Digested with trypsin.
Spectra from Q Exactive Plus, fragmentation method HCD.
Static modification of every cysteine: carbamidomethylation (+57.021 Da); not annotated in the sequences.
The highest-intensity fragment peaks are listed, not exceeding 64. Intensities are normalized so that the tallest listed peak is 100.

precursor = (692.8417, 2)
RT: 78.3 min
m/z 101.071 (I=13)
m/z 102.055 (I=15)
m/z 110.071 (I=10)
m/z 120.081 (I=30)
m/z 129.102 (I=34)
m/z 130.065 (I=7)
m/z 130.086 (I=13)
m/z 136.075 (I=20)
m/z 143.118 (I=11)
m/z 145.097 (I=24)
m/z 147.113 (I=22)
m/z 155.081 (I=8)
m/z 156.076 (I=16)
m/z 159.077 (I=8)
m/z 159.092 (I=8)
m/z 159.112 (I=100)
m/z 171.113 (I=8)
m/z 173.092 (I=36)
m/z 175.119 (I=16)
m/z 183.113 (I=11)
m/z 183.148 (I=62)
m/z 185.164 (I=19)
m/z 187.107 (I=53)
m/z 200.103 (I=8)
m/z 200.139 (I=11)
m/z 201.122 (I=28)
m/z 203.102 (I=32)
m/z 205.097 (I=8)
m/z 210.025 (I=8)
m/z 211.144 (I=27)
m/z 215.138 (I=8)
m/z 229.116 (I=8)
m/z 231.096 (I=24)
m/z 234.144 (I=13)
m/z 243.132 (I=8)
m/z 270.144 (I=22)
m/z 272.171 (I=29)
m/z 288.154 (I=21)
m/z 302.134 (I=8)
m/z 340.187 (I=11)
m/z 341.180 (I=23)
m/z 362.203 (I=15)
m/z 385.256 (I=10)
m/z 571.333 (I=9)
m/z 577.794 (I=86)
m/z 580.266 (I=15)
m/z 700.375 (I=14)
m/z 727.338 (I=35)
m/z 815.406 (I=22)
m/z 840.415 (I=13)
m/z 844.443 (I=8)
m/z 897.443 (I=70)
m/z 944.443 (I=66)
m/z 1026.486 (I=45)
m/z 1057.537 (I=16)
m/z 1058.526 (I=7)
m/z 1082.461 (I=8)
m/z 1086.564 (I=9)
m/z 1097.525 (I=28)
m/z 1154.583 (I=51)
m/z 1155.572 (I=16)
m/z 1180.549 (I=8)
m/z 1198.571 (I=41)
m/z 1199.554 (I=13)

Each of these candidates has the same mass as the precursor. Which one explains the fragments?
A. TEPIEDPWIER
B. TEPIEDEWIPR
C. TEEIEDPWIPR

Which one? B, TEPIEDEWIPR.

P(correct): 0.99
Interpreted peaks:
577.79 → y9 2+
944.44 → y7
1154.58 → y9
203.10 → a2
272.17 → y2
231.10 → b2
815.41 → y6
1057.54 → y8
175.12 → y1
102.06 → Imm-E
700.38 → y5
340.19 → int. EPI
385.26 → y3
571.33 → y4
159.09 → Imm-W